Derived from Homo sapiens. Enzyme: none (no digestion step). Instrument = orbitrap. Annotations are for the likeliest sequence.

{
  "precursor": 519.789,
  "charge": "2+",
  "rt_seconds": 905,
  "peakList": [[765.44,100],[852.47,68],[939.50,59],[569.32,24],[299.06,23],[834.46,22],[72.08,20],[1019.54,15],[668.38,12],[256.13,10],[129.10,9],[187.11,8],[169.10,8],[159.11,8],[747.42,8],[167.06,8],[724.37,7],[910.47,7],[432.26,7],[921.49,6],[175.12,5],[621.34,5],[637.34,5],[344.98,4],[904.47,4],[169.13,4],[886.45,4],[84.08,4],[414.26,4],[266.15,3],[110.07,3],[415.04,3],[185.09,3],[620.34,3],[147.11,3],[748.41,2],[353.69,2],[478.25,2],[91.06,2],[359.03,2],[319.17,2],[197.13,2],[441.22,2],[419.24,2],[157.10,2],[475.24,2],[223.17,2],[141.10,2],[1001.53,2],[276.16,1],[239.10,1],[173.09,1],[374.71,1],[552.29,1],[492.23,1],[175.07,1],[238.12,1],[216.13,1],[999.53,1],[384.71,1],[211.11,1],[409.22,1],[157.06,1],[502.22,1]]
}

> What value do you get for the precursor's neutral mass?
Neutral mass = 2 × (m/z − 1.00728) = 1037.563 Da.

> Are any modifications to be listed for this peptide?
The answer is no.

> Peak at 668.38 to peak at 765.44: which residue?
It works out to 97.06, which fits proline (P) (residue mass 97.05).

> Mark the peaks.
147.11 is y1 | 276.16 is y2 | 432.26 is y3 | 569.32 is y4 | 668.38 is y5 | 765.44 is y6 | 852.47 is y7 | 939.50 is y8 | 187.11 is b2 | 129.10 is y1-18 | 552.29 is y4-17 | 747.42 is y6-18 | 748.41 is y6-17 | 834.46 is y7-18 | 921.49 is y8-18 | 169.10 is b2-18 | 256.13 is b3-18 | 159.11 is a2 | 157.06 is internal SS-18 | 157.10 is internal SP-28 | 169.13 is internal PV-28 | 175.07 is internal SS | 185.09 is internal SP | 197.13 is internal PV | 72.08 is imm(V) | 84.08 is imm(K-17) | 110.07 is imm(H)

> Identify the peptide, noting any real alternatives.
VSSPVHREK (near certain, 99%)